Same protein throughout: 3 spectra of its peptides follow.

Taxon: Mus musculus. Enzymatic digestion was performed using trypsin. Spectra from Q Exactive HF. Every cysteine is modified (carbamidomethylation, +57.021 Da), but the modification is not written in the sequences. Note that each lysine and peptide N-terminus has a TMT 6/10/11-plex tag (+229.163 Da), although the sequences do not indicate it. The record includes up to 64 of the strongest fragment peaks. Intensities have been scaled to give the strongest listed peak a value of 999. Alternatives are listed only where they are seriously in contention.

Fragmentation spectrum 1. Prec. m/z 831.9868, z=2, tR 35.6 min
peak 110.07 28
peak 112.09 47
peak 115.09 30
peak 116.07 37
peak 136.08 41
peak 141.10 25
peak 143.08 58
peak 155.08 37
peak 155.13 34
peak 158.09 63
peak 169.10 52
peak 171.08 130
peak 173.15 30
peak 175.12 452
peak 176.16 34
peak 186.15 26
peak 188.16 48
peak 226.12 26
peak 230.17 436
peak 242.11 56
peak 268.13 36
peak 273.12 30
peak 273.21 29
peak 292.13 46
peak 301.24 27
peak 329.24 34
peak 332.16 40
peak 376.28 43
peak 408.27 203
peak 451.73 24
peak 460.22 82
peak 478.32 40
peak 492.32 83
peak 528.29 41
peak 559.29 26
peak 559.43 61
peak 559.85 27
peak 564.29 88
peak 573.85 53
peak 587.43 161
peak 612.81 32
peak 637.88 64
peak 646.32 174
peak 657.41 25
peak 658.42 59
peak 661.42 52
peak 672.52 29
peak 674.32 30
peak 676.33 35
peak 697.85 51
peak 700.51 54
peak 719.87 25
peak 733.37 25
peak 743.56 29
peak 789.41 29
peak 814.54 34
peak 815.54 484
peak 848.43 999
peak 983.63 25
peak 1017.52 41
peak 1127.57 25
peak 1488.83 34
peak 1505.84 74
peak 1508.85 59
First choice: KLDPAYQVDR
Estimated confidence: 99%
Peak annotations:
peak 110.07 28 <unknown>
peak 112.09 47 <R-NH3 immonium>
peak 115.09 30 <unknown>
peak 116.07 37 <unknown>
peak 136.08 41 <Y immonium>
peak 141.10 25 <int PA-CO>
peak 143.08 58 <unknown>
peak 155.08 37 <unknown>
peak 155.13 34 <unknown>
peak 158.09 63 <y1-NH3>
peak 169.10 52 <int PA>
peak 171.08 130 <unknown>
peak 173.15 30 <unknown>
peak 175.12 452 <y1>
peak 176.16 34 <unknown>
peak 186.15 26 <unknown>
peak 188.16 48 <unknown>
peak 226.12 26 <unknown>
peak 230.17 436 <whole tag>
peak 242.11 56 <unknown>
peak 268.13 36 <unknown>
peak 273.12 30 <y2-NH3>
peak 273.21 29 <unknown>
peak 292.13 46 <int YQ>
peak 301.24 27 <unknown>
peak 329.24 34 <unknown>
peak 332.16 40 <y5-NH3++>
peak 376.28 43 <unknown>
peak 408.27 203 <unknown>
peak 451.73 24 <unknown>
peak 460.22 82 <int PAYQ>
peak 478.32 40 <unknown>
peak 492.32 83 <b5++>
peak 528.29 41 <unknown>
peak 559.29 26 <int PAYQV>
peak 559.43 61 <a1>
peak 559.85 27 <unknown>
peak 564.29 88 <unknown>
peak 573.85 53 <b6++>
peak 587.43 161 <b1>
peak 612.81 32 <unknown>
peak 637.88 64 <b7++>
peak 646.32 174 <unknown>
peak 657.41 25 <unknown>
peak 658.42 59 <unknown>
peak 661.42 52 <unknown>
peak 672.52 29 <a2>
peak 674.32 30 <int PAYQVD>
peak 676.33 35 <unknown>
peak 697.85 51 <unknown>
peak 700.51 54 <b2>
peak 719.87 25 <unknown>
peak 733.37 25 <y6-H2O>
peak 743.56 29 <unknown>
peak 789.41 29 <unknown>
peak 814.54 34 <unknown>
peak 815.54 484 <b3>
peak 848.43 999 <y7>
peak 983.63 25 <b5>
peak 1017.52 41 <unknown>
peak 1127.57 25 <unknown>
peak 1488.83 34 <unknown>
peak 1505.84 74 <unknown>
peak 1508.85 59 <unknown>

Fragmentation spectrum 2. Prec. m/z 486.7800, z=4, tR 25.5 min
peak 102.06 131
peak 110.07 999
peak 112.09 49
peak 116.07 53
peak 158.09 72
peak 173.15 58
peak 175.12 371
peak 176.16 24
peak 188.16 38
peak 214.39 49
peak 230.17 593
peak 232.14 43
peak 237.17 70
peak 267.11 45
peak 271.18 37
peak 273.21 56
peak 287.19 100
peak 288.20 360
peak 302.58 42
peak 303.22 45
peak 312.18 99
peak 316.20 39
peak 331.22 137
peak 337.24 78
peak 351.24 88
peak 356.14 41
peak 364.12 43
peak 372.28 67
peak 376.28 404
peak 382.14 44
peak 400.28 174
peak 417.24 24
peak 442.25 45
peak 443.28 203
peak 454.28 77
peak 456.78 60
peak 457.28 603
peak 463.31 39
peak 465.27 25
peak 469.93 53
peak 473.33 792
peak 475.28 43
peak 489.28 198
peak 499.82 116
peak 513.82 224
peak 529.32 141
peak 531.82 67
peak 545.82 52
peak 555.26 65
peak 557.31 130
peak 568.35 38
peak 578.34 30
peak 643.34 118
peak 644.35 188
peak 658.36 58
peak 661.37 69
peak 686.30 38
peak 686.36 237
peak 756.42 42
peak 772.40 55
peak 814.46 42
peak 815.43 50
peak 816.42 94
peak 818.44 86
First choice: NKM(ox)EIHEDPK
Estimated confidence: 99%
Peak annotations:
peak 102.06 131 <E immonium>
peak 110.07 999 <H immonium>
peak 112.09 49 <unknown>
peak 116.07 53 <unknown>
peak 158.09 72 <unknown>
peak 173.15 58 <unknown>
peak 175.12 371 <unknown>
peak 176.16 24 <unknown>
peak 188.16 38 <unknown>
peak 214.39 49 <unknown>
peak 230.17 593 <whole tag>
peak 232.14 43 <unknown>
peak 237.17 70 <y2++>
peak 267.11 45 <unknown>
peak 271.18 37 <unknown>
peak 273.21 56 <unknown>
peak 287.19 100 <unknown>
peak 288.20 360 <unknown>
peak 302.58 42 <unknown>
peak 303.22 45 <unknown>
peak 312.18 99 <unknown>
peak 316.20 39 <unknown>
peak 331.22 137 <unknown>
peak 337.24 78 <unknown>
peak 351.24 88 <b2++>
peak 356.14 41 <unknown>
peak 364.12 43 <int HED-H2O>
peak 372.28 67 <unknown>
peak 376.28 404 <y1>
peak 382.14 44 <int HED>
peak 400.28 174 <unknown>
peak 417.24 24 <unknown>
peak 442.25 45 <unknown>
peak 443.28 203 <unknown>
peak 454.28 77 <unknown>
peak 456.78 60 <unknown>
peak 457.28 603 <unknown>
peak 463.31 39 <unknown>
peak 465.27 25 <unknown>
peak 469.93 53 <unknown>
peak 473.33 792 <y2>
peak 475.28 43 <unknown>
peak 489.28 198 <b4++>
peak 499.82 116 <unknown>
peak 513.82 224 <unknown>
peak 529.32 141 <unknown>
peak 531.82 67 <unknown>
peak 545.82 52 <b5++>
peak 555.26 65 <unknown>
peak 557.31 130 <unknown>
peak 568.35 38 <unknown>
peak 578.34 30 <unknown>
peak 643.34 118 <unknown>
peak 644.35 188 <unknown>
peak 658.36 58 <unknown>
peak 661.37 69 <unknown>
peak 686.30 38 <unknown>
peak 686.36 237 <unknown>
peak 756.42 42 <unknown>
peak 772.40 55 <unknown>
peak 814.46 42 <unknown>
peak 815.43 50 <unknown>
peak 816.42 94 <unknown>
peak 818.44 86 <unknown>

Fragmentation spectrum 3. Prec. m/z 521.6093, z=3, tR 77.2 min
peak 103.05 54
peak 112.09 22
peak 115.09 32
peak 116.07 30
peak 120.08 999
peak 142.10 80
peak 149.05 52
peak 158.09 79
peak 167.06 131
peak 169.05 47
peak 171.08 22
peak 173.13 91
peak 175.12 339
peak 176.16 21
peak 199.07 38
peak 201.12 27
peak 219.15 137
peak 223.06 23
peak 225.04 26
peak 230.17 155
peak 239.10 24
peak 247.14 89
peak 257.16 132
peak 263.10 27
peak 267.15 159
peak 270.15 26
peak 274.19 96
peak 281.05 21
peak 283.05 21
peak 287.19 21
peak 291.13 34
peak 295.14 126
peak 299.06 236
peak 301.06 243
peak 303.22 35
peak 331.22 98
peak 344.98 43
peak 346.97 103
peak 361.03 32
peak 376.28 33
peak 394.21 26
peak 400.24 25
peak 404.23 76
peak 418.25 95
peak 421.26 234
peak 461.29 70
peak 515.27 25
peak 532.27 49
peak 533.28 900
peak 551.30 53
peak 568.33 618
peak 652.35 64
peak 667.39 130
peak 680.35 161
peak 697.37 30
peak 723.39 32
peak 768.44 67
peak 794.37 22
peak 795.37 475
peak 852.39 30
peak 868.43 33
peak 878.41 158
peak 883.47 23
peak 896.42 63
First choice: TSDFDTVFFVR
Estimated confidence: 99%
Peak annotations:
peak 103.05 54 <unknown>
peak 112.09 22 <R-NH3 immonium>
peak 115.09 32 <unknown>
peak 116.07 30 <unknown>
peak 120.08 999 <F immonium>
peak 142.10 80 <unknown>
peak 149.05 52 <unknown>
peak 158.09 79 <y1-NH3>
peak 167.06 131 <unknown>
peak 169.05 47 <unknown>
peak 171.08 22 <unknown>
peak 173.13 91 <int TV-CO>
peak 175.12 339 <y1>
peak 176.16 21 <unknown>
peak 199.07 38 <unknown>
peak 201.12 27 <int TV>
peak 219.15 137 <int VF-CO>
peak 223.06 23 <unknown>
peak 225.04 26 <unknown>
peak 230.17 155 <whole tag>
peak 239.10 24 <unknown>
peak 247.14 89 <int VF>
peak 257.16 132 <y2-NH3>
peak 263.10 27 <int DF>
peak 267.15 159 <int FF-CO>
peak 270.15 26 <unknown>
peak 274.19 96 <y2>
peak 281.05 21 <unknown>
peak 283.05 21 <unknown>
peak 287.19 21 <unknown>
peak 291.13 34 <unknown>
peak 295.14 126 <int FF>
peak 299.06 236 <unknown>
peak 301.06 243 <unknown>
peak 303.22 35 <a1>
peak 331.22 98 <b1>
peak 344.98 43 <unknown>
peak 346.97 103 <unknown>
peak 361.03 32 <unknown>
peak 376.28 33 <unknown>
peak 394.21 26 <int VFF>
peak 400.24 25 <b2-H2O>
peak 404.23 76 <y3-NH3>
peak 418.25 95 <b2>
peak 421.26 234 <y3>
peak 461.29 70 <unknown>
peak 515.27 25 <b3-H2O>
peak 532.27 49 <unknown>
peak 533.28 900 <b3>
peak 551.30 53 <y4-NH3>
peak 568.33 618 <y4>
peak 652.35 64 <a4>
peak 667.39 130 <y5>
peak 680.35 161 <b4>
peak 697.37 30 <unknown>
peak 723.39 32 <unknown>
peak 768.44 67 <y6>
peak 794.37 22 <unknown>
peak 795.37 475 <b5>
peak 852.39 30 <unknown>
peak 868.43 33 <a6>
peak 878.41 158 <b6-H2O>
peak 883.47 23 <y7>
peak 896.42 63 <b6>

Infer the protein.
Myosin-binding protein C, fast-type (Mybpc2, Q5XKE0).

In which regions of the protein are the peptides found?
KLDPAYQVDR (256-265), TSDFDTVFFVR (885-895), NKMEIHEDPK (1079-1088).

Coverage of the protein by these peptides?
In residues: 31 of 1136, or 3%.